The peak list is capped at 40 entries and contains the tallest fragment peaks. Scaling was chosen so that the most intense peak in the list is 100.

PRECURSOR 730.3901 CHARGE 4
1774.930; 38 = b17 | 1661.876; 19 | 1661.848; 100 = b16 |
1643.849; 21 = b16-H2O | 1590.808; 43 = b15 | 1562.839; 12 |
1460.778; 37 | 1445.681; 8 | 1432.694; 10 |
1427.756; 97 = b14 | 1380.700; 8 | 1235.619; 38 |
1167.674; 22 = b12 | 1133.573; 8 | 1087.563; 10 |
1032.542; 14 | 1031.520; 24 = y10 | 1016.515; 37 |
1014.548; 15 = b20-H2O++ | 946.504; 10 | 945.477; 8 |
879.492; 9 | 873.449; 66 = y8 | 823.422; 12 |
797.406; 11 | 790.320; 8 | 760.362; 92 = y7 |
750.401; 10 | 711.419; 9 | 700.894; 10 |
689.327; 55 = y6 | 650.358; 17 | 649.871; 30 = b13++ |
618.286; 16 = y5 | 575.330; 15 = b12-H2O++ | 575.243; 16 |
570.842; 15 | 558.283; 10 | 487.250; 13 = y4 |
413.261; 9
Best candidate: KSGEKPLLGGSLMEYAILSAIAAMNEPK [probable]
Elemental formula: C129H216N32O40S2 | Monoisotopic mass: 2917.5293 Da | Error: +0.7 ppm | Matched intensity: 65% | Bonds covered: 12 of 27 | Protein match: Heterochromatin protein 1-binding protein 3 (Hp1bp3, Q3TEA8) | Protein's organism: Mus musculus | Measured neutral mass: 2917.531 Da | Residues whose order the peaks leave open: K1-L12, S19-A20, N25-K28

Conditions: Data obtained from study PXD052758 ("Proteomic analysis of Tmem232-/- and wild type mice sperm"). Source species: Mus musculus. Sample conditions: material: sperm from caudal epididymis; time: 8 weeks old; multiplexed genotypes: Tmem232 knockout and wild type. Digestion of the proteins employed trypsin. Acquired on timsTOF Pro. Fragment peaks have been charge-reduced to 1+ wherever their charge could be determined.